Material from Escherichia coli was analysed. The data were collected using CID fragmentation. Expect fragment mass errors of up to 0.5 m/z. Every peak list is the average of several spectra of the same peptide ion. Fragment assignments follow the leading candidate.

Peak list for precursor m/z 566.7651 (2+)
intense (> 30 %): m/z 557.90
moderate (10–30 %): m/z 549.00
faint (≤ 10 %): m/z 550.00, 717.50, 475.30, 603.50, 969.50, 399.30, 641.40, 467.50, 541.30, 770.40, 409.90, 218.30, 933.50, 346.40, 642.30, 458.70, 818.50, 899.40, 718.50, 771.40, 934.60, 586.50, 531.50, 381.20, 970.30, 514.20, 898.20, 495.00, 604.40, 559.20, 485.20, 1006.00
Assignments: y2 +AK (218.30) | y3 +Q (346.40) | y4 +E (475.30) | y5 +Q (603.50) | y6 +N (717.50) | y7++ +T (409.90) | y8 +D (933.50) | y8++ (467.50) | b4-NH3 (399.30) | b6-NH3 (641.40) | b7-NH3 (770.40) | b9-NH3 (969.50) | precursor-H2O++ (557.90) | y5 isotope (604.40) | y6 isotope (718.50) | b7-NH3 isotope (771.40) | y8 isotope (934.60)
Matches:
1) QADTNQEQAK | 99%
Mods: none
Chemical formula: C44H73N15O20
Share of listed intensity explained: 78%
Protein: Sec-independent protein translocase protein TatA (tatA, P69428)
Organism: Escherichia coli